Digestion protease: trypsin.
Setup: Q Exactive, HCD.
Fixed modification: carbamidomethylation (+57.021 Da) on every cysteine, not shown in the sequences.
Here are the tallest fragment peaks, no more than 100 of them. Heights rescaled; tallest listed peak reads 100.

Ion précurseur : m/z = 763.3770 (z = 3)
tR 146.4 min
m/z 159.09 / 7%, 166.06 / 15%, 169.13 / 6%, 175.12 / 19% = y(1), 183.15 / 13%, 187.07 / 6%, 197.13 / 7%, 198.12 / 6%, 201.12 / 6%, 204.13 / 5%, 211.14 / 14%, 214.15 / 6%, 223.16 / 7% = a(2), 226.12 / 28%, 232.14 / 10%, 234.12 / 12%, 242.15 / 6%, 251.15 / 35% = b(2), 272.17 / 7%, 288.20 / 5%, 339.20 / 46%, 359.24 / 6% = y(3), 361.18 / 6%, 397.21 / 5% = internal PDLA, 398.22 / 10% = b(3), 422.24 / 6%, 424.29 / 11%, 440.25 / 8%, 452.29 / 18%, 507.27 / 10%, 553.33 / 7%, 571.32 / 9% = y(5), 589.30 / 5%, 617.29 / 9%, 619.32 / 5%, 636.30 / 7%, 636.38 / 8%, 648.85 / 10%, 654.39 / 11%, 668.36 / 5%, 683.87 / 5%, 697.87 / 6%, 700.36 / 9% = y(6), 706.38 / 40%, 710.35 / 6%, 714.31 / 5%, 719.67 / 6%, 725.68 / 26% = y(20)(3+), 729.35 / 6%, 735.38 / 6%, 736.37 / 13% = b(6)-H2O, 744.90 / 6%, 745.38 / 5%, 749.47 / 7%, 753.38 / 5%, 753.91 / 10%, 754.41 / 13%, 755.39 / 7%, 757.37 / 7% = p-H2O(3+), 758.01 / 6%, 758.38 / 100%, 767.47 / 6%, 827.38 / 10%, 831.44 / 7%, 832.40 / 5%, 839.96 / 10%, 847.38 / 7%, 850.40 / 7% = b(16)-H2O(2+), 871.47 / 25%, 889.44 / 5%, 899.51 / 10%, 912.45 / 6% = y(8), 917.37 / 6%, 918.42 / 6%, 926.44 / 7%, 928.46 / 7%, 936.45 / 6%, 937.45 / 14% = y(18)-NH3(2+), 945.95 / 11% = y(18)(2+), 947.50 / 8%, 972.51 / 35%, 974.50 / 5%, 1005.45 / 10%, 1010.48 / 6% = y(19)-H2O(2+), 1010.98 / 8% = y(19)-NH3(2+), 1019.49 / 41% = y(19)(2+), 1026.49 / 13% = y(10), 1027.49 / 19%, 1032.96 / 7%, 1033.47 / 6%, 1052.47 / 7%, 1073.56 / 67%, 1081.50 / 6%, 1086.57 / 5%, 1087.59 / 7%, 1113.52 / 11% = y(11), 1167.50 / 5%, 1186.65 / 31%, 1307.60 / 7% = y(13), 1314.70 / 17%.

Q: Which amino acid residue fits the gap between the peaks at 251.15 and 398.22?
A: The step is 147.07; phenylalanine (F) has residue mass 147.07 and matches it.

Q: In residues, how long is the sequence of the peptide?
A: It has 21 residues.

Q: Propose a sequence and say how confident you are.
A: IHFNLENIGHSGGPDEPDLAR (0.99)
Further peaks fit a co-eluting peptide: LPQITTLPNSVEGR [z=2] - b(2) 211.14, y(2) 232.14, b(3) 339.20, y(3) 361.18, b(4) 452.29, b(5) 553.33, y(7) 758.38, y(8) 871.47, y(9) 972.51, y(10) 1073.56, y(11) 1186.65, y(12) 1314.70